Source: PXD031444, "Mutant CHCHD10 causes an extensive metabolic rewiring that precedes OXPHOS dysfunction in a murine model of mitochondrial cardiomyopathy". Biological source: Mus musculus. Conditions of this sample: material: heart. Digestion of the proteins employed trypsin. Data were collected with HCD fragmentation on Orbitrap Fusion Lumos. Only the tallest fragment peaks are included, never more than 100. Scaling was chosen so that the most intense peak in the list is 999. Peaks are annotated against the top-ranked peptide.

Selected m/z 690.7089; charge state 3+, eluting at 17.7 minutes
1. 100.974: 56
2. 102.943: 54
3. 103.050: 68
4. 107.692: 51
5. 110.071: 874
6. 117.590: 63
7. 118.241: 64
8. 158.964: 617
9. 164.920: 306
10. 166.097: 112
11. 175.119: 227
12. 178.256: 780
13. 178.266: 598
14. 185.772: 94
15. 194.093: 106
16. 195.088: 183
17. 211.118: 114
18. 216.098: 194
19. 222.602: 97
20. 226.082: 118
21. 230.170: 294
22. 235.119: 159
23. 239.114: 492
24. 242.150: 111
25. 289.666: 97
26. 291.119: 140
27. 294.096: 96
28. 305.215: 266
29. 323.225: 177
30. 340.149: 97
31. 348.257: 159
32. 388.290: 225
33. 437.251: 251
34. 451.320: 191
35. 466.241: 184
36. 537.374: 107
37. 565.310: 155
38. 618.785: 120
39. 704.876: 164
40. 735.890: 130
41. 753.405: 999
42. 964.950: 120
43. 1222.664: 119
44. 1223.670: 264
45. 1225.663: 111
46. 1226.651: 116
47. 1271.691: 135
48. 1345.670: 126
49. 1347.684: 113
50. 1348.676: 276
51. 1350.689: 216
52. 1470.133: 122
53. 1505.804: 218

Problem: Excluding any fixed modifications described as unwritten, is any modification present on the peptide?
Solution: Yes. To be listed: a TMTpro tag on K11.

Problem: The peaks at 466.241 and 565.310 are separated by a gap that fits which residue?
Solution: Subtraction gives 99.069, which matches the residue mass of valine (V) (99.068).

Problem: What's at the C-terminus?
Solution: Arginine, symbol R.

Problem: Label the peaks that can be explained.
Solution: 175.119 is y(1) | 437.251 is y(3) | 1271.691 is y(8) | 704.876 is y(9)^2+ | 1505.804 is y(10) | 753.405 is y(10)^2+ | 239.114 is b(2) | 466.241 is b(4) | 565.310 is b(5) | 211.118 is a(2) | 110.071 is imm. H | 305.215 is intact tag

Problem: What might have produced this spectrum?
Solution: HTNLVPHGTEK(+304.21)DVYR
Conf.: 99%

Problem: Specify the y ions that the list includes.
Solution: y1, y3, y8, y9 and y10.

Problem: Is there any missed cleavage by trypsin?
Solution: Yes, 1; the enzyme did not cut after K11.

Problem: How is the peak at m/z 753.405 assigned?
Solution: The peak at m/z 753.405 is assigned to y(10)^2+, which represents the last 10 residues (PHGTEKDVYR), charge 2+.

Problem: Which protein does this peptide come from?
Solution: Murinoglobulin-1 (Mug1, P28665), residues 645 to 659.